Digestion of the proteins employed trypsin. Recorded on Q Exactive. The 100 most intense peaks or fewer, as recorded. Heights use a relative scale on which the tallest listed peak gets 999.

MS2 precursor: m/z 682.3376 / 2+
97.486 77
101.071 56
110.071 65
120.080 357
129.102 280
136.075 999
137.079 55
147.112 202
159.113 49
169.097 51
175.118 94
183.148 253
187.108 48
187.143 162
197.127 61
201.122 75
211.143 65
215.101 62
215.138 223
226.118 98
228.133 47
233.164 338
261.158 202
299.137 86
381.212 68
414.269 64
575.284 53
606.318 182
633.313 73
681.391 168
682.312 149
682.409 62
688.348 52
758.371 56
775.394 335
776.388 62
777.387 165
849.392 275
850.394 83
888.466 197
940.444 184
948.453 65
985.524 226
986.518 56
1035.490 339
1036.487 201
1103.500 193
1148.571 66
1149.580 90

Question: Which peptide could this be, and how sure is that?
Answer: LFYYGNPQYAK
Estimated confidence: confident

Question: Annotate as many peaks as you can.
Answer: 136.075 = immonium Y | 120.080 = immonium F | 233.164 = a(2) | 129.102 = y(1)-H2O | 147.112 = y(1) | 261.158 = b(2) | 1103.500 = y(9) | 940.444 = y(8) | 606.318 = y(5) | 777.387 = y(7) | 226.118 = internal PQ | 201.122 = y(2)-NH3 | 381.212 = y(3) | 101.071 = immonium Q | 137.079 = immonium Y iso1

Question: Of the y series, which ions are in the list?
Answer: y1, y3, y5, y7, y8 and y9.